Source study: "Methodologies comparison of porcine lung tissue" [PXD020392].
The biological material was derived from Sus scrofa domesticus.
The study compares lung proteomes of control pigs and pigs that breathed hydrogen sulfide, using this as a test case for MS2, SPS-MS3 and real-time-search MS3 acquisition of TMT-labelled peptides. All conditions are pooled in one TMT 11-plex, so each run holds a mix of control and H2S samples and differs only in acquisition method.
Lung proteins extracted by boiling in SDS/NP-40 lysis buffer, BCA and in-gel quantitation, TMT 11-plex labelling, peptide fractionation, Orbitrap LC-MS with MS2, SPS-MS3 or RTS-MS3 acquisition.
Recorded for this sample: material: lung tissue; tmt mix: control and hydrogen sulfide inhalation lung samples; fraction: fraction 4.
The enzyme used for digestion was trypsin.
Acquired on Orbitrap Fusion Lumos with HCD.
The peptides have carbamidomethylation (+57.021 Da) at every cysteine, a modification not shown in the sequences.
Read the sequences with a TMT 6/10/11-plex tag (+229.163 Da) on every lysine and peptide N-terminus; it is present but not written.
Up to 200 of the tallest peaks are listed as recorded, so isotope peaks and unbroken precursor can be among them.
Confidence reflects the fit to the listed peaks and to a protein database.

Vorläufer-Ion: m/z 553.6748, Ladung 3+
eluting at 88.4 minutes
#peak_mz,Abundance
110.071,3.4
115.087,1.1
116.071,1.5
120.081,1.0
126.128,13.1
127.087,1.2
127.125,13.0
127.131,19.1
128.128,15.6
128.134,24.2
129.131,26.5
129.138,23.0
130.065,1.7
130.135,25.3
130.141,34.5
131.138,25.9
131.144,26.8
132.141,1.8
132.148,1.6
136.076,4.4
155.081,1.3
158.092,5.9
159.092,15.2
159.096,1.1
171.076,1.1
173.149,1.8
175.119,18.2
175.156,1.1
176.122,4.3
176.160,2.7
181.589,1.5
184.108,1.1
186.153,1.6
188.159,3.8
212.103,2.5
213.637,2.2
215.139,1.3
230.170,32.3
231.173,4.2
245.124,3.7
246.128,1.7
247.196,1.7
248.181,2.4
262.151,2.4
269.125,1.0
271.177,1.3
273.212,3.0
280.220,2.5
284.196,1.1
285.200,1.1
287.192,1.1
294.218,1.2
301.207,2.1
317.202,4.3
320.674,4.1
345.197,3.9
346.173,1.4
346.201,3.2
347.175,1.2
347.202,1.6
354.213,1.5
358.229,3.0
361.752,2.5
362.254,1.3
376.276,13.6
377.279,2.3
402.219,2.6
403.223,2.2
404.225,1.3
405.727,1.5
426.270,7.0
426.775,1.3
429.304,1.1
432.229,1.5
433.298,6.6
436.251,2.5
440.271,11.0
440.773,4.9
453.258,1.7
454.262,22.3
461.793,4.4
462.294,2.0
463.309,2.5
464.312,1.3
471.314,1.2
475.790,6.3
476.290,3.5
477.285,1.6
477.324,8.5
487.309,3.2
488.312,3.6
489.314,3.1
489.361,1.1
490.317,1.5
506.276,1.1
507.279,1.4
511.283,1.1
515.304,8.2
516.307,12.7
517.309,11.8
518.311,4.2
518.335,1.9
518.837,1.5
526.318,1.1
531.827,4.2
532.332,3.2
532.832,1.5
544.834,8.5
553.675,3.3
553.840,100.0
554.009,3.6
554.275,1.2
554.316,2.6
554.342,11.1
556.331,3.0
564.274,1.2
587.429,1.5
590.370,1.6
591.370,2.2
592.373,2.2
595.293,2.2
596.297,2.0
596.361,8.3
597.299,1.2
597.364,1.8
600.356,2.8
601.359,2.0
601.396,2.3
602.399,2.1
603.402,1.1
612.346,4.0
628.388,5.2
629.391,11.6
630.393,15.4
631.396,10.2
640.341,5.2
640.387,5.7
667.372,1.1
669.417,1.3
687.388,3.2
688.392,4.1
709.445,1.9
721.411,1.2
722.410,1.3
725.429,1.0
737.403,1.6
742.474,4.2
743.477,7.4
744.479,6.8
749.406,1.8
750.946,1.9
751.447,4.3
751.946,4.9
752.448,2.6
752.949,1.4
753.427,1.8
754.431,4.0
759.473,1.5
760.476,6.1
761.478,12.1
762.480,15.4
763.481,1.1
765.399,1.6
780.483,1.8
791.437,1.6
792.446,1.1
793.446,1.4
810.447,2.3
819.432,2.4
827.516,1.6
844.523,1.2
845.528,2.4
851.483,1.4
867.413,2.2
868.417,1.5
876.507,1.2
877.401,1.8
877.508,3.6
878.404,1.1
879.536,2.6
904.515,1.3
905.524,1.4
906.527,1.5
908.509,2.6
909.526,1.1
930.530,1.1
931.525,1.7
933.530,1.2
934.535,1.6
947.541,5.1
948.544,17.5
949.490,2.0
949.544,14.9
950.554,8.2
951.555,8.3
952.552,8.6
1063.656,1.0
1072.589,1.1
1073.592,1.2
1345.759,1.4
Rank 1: KYEAIYGK, probability 0.90
Elemental formula: C70[13C]12H130N13[15N]3O19 | Bonds covered: 7 of 7 | Neutral mass: 1658.003 Da | Residues the ladder does not order: none
Interpreted peaks: reporter at 126.128, reporter at 127.125, reporter at 127.131, reporter at 128.128, reporter at 128.134, reporter at 129.131, reporter at 129.138, reporter at 130.135, reporter at 130.141, reporter at 131.138, reporter at 131.144, reporter iso1 at 132.141, reporter iso1 at 132.148, imm(Y) at 136.076, cleaved tag at 230.170, cleaved tag iso1 at 231.173, b1^2 at 294.218, y1 at 376.276, y1 iso1 at 377.279, y2 at 433.298, b3^2 at 440.271, b3^2 iso1 at 440.773, b4^2 at 475.790, b4^2 iso1 at 476.290, precursor^3 at 553.675, precursor^3 iso1 at 554.009, b1 at 587.429, y3 at 596.361, y3 iso1 at 597.364, y4 at 709.445, y5 at 780.483, b3 at 879.536, y6 at 909.526, b5 at 1063.656, y7 at 1072.589, y7 iso1 at 1073.592
Likely co-fragmented peptide: SHWLGPNYTK, charge 3, m/z 554.31; its peaks: b2 at 454.262, y2 at 477.324, b3 at 640.341, y3 at 640.387, b4 at 753.427, y4 at 754.431, b5 at 810.447, y5 at 851.483, y6 at 908.509